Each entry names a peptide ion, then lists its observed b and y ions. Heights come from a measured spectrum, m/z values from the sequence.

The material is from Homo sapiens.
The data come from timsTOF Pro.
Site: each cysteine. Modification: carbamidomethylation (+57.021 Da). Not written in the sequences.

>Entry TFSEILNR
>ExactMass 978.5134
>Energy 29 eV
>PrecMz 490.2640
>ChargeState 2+
m/z|INTENSITY|Ion
249.12|0.227|b2
402.25|0.437|y3
515.33|1.000|y4
644.37|0.746|y5
731.40|0.635|y6
878.47|0.508|y7
END

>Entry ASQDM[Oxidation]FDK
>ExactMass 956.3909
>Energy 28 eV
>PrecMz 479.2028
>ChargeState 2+
m/z|INTENSITY|Ion
262.14|0.488|y2
409.21|0.655|y3
556.24|0.236|y4
671.27|0.325|y5
799.33|0.414|y6
886.36|1.000|y7
END

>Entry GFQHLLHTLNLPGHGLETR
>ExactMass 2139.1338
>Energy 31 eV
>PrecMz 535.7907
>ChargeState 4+
m/z|INTENSITY|Ion
276.17|0.254|y2
292.15|0.103|b5^2+
356.69|0.534|y6^2+
385.20|0.285|y7^2+
433.73|0.785|y8^2+
467.75|0.209|b8^2+
470.21|0.416|b4
490.27|0.243|y9^2+
518.29|0.687|y4
547.29|0.243|y10^2+
575.31|0.240|y5
581.31|0.667|b10^2+
583.30|0.293|b5
603.83|0.402|y11^2+
654.36|0.193|y12^2+
686.38|0.304|b12^2+
696.38|0.296|b6
712.37|0.176|y6
722.89|0.307|y13^2+
769.40|0.204|y7
779.43|0.268|y14^2+
833.44|0.151|b7
866.45|1.000|y8
868.47|0.123|b16^2+
934.49|0.184|b8
979.53|0.025|y9
1093.57|0.369|y10
1206.66|0.078|y11
END

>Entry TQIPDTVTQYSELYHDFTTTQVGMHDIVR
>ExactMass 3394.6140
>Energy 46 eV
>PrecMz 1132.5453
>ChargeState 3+
m/z|INTENSITY|Ion
343.20|0.906|b3
440.25|0.740|b4
755.39|0.750|b7
810.40|0.198|y14^2+
827.42|0.323|y7
926.49|0.646|y8
1054.55|0.646|y9
1234.59|0.969|b11
1478.69|0.917|y25^2+
1527.22|1.000|y26^2+
END

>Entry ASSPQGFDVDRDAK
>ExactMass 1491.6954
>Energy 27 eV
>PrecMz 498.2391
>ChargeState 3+
m/z|INTENSITY|Ion
218.15|0.586|y2
489.28|0.524|y4
580.77|0.869|b11^2+
604.30|0.648|y5
624.30|0.076|y11^2+
667.82|0.621|y12^2+
703.37|0.379|y6
711.34|0.345|y13^2+
818.40|0.317|y7
889.41|1.000|b9
965.47|0.062|y8
1022.49|0.441|y9
END

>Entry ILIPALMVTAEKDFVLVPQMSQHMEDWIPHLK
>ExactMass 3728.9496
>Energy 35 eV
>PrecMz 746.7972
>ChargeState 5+
m/z|INTENSITY|Ion
397.26|0.613|y3
494.31|0.445|y4
607.39|0.438|y5
771.93|0.599|b14^2+
826.39|0.781|y13^2+
851.54|0.525|b8
890.42|0.730|y14^2+
938.95|0.591|y15^2+
1037.54|0.533|y8
1045.02|1.000|y17^2+
END

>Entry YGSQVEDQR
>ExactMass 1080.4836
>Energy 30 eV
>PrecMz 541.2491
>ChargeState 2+
m/z|INTENSITY|Ion
303.18|0.800|y2
535.25|1.000|b5
646.32|0.731|y5
774.37|0.154|y6
861.41|0.608|y7
918.43|0.508|y8
END

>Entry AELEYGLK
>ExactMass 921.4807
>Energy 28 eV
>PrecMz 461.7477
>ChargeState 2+
m/z|INTENSITY|Ion
260.20|0.326|y2
314.17|0.205|b3
317.22|0.295|y3
480.28|0.283|y4
609.32|0.465|y5
722.41|1.000|y6
851.45|0.523|y7
END

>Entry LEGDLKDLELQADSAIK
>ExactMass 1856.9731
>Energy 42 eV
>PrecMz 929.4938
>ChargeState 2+
m/z|INTENSITY|Ion
415.18|0.734|b4
418.27|1.000|y4
528.27|0.407|b5
604.33|0.363|y6
656.36|1.000|b6
732.39|0.628|y7
771.39|0.796|b7
845.47|0.363|y8
884.47|0.381|b8
974.52|0.761|y9
1013.51|0.796|b9
1087.60|0.513|y10
1126.60|0.549|b10
1202.63|0.974|y11
1330.72|0.682|y12
1440.72|0.407|b13
1443.81|0.319|y13
END